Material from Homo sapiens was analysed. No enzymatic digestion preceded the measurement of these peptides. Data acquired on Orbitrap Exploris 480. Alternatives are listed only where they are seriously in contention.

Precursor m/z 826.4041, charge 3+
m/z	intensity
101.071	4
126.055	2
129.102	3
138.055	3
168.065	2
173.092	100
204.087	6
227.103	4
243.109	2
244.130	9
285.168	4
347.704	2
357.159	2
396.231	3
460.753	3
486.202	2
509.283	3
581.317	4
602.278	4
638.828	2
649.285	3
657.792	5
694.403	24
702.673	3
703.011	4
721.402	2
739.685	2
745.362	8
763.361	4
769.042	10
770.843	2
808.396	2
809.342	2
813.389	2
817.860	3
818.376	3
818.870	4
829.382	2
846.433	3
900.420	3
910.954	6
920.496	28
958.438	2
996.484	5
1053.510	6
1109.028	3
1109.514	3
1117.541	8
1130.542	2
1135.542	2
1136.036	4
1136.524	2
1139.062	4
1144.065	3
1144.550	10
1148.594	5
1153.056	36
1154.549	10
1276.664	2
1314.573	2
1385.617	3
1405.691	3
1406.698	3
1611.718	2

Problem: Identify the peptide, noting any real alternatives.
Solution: GARPQALPEPMQESKAEGNNQAPG
Conf.: 99%
Other candidates: -

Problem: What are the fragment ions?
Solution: a2 at 101.071, y2 at 173.092, internal-PE at 227.103, internal-NQ at 243.109, y3 at 244.130, b3 at 285.168, b7++ at 347.704, internal-PMQ at 357.159, b8++ at 396.231, b9++ at 460.753, internal-EPMQ at 486.202, b10++ at 509.283, b6 at 581.317, b12++ at 638.828, b7 at 694.403, y15-NH3++ at 770.843, b16++ at 846.433, b17++ at 910.954, b9 at 920.496, b19++ at 996.484, b20++ at 1053.510, b21-NH3++ at 1109.028, b21++ at 1117.541, b22-NH3++ at 1144.550, b11 at 1148.594, b22++ at 1153.056, b13 at 1405.691, b13 isotope at 1406.698

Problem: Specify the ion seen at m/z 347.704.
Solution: For m/z 347.704, the assignment is b7++: the first 7 residues (GARPQAL), charge 2+.

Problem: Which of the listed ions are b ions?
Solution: b3, b6, b7, b8, b9, b10, b11, b12, b13, b16, b17, b19, b20, b21 and b22.

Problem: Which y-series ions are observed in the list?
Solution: y2 and y3.

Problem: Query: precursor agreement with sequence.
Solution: The computed m/z is 826.3994; the error is therefore +5.6 ppm.